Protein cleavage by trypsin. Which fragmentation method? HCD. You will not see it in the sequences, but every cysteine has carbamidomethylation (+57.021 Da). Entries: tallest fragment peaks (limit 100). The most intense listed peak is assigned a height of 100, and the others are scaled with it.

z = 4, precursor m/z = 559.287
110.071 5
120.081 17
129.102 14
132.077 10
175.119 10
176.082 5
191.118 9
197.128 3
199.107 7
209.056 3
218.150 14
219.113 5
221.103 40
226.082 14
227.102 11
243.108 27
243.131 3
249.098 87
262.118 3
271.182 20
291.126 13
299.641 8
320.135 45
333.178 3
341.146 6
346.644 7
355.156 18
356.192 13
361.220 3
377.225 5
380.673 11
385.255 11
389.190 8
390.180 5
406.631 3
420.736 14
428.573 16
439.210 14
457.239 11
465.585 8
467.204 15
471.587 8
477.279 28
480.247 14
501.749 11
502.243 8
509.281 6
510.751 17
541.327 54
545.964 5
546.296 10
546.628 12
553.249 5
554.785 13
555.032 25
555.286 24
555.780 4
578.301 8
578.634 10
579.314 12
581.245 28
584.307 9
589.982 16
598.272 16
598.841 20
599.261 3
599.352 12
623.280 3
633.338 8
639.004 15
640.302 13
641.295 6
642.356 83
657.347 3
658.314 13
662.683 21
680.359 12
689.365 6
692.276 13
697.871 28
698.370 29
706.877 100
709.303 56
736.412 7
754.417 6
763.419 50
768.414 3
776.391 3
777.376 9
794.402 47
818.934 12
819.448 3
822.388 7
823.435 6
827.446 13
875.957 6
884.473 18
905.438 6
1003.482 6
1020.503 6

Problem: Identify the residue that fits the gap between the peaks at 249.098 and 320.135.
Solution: The difference is 71.037, which corresponds to alanine (A), residue mass 71.037.

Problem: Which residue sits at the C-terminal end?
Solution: Arginine [R].

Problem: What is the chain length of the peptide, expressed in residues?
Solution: 19 residues.

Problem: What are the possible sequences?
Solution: [Gln->pyro-Glu]-QHAFNQLESDKLSPDRPIR (secure)

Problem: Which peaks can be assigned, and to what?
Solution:
Imm-H	110.071
Imm-F	120.081
y1	175.119
AF-28 internal	191.118
AF internal	219.113
a2	221.103
NQ internal	243.108
LE internal	243.131
b2	249.098
FN internal	262.118
y4^2+	271.182
b5^2+	291.126
b3	320.135
b6-17^2+	346.644
b6^2+	355.156
NQL internal	356.192
y9^3+	361.220
y6^2+	377.225
y3	385.255
y7^2+	420.736
y11^3+	428.573
a4	439.210
b4	467.204
y12^3+	471.587
y8^2+	477.279
y13^3+	509.281
y9^2+	541.327
a5	553.249
parent-18^4+	554.785
parent-17^4+	555.032
parent-17^4+ iso1	555.286
b5	581.245
y15^3+	589.982
y10^2+	598.841
y16^3+	639.004
b11^2+	641.295
y11^2+	642.356
y17^3+	662.683
b6-17	692.276
y12-18^2+	697.871
y12-17^2+	698.370
y12^2+	706.877
b6	709.303
y6-17	736.412
y13-18^2+	754.417
y13^2+	763.419
y14-17^2+	818.934
b7	822.388
y7-17	823.435
y14^2+	827.446
y15-17^2+	875.957
y15^2+	884.473

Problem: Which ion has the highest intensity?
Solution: Peak at m/z 706.877, assigned y12^2+: the last 12 residues (ESDKLSPDRPIR), charge 2+.

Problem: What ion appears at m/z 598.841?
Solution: The peak at m/z 598.841 comes from y10^2+, that is, the last 10 residues (DKLSPDRPIR), charge 2+.